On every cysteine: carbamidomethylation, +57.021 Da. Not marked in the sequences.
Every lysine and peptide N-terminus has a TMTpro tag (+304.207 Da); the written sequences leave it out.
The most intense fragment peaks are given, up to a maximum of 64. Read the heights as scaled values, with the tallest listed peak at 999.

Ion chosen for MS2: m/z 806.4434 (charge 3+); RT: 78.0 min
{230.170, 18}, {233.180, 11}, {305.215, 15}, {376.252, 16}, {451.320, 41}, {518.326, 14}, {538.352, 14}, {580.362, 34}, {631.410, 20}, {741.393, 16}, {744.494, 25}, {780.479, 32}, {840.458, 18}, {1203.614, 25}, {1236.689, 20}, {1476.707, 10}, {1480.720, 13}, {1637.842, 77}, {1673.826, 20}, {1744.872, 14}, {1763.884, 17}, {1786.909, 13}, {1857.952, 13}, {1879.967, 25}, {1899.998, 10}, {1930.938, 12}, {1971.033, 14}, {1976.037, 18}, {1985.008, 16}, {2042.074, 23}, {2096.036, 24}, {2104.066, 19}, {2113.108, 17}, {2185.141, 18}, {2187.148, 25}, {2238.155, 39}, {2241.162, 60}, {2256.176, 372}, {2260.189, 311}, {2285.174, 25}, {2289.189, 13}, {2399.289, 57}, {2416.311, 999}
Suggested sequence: AAALLLQNDTNADIESK plus a sodium ion in place of a proton (+21.982 Da), site not determined
Confidence: tentative
Precursor neutral mass: 2416.308 Da
Marked peaks:
305.215	intact tag
376.252	b1
451.320	y1
518.326	b3
538.352	y2
631.410	b4
744.494	b5
780.479	y4
1236.689	b9
1637.842	b13
1673.826	y12
1786.909	y13
1879.967	b15
1899.998	y14
1971.033	y15
2042.074	y16

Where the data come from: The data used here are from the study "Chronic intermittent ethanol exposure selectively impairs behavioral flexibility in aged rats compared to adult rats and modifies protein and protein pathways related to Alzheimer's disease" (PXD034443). Sample species: Rattus norvegicus. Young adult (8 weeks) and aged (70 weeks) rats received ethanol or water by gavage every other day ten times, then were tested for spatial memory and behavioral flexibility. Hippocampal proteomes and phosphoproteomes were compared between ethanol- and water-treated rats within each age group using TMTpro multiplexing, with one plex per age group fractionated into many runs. Experimental condition: material: hippocampus; time: aged (70 weeks old at start); tmt mix: ethanol gavage and water gavage rats; fraction: 4. Protease used: trypsin. Run on Q Exactive HF.